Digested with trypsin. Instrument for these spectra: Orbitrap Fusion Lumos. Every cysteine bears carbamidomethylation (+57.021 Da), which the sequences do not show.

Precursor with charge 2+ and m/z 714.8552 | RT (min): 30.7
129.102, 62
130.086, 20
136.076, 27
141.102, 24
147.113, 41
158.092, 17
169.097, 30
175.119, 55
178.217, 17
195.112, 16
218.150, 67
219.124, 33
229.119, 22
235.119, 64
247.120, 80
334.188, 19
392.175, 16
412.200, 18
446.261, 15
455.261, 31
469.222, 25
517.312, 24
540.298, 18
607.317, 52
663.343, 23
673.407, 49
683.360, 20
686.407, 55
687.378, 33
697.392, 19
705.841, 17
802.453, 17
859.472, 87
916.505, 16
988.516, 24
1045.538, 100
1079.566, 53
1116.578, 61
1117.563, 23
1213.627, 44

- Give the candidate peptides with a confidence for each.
  GSAPAGEGEGVTLQR
Posterior probability: 99%

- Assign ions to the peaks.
  y1-NH3+ 158.092
y1+ 175.119
y4+ 517.312
y12++ 607.317
y6+ 673.407
y7+ 802.453
y8+ 859.472
y9+ 988.516
y10+ 1045.538
y11+ 1116.578
y12+ 1213.627

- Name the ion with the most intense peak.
  m/z 1045.538 is labelled y10+, which refers to the last 10 residues (GEGEGVTLQR), charge 1+.